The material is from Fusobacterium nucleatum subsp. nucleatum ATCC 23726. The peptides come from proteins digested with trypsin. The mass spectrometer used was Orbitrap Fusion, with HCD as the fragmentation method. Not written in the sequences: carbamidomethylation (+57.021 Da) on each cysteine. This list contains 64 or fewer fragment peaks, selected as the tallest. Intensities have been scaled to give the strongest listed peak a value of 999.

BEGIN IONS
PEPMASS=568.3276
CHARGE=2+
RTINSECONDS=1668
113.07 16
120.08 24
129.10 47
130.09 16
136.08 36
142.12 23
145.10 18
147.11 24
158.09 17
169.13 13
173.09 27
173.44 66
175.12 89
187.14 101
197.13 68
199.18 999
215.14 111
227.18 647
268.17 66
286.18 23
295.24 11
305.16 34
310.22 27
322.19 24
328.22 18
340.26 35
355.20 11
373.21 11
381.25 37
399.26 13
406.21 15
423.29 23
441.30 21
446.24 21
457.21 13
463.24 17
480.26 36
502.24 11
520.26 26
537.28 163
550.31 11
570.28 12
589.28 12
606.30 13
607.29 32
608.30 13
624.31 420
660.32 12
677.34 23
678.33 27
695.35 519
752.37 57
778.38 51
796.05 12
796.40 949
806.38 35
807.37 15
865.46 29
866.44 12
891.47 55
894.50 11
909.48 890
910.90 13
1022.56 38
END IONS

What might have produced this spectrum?
LIITASGGTFR
Reliability: 99%
Close rivals: -

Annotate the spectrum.
120.08 [immonium F]; 145.10 [int. TA-CO]; 158.09 [y1-NH3]; 173.09 [int. TA]; 175.12 [y1]; 187.14 [int. IT-CO]; 197.13 [int. IT-H2O]; 199.18 [a2]; 215.14 [int. IT]; 227.18 [b2]; 268.17 [int. ITA-H2O]; 286.18 [int. ITA]; 305.16 [y2-NH3]; 310.22 [int. IIT-H2O]; 322.19 [y2]; 328.22 [int. IIT]; 340.26 [b3]; 373.21 [int. ITAS]; 399.26 [int. IITA]; 406.21 [y3-NH3]; 441.30 [b4]; 446.24 [y9-H2O 2+]; 463.24 [y4-NH3]; 480.26 [y4]; 520.26 [y5-NH3]; 537.28 [y5]; 606.30 [y6-H2O]; 607.29 [y6-NH3]; 624.31 [y6]; 677.34 [y7-H2O]; 695.35 [y7]; 778.38 [y8-H2O]; 796.40 [y8]; 891.47 [y9-H2O]; 909.48 [y9]; 1022.56 [y10]

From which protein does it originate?
1-deoxy-D-xylulose 5-phosphate reductoisomerase (dxr, Q8R622), residues 169 to 179.

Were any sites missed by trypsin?
No, none.

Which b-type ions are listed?
b2, b3 and b4.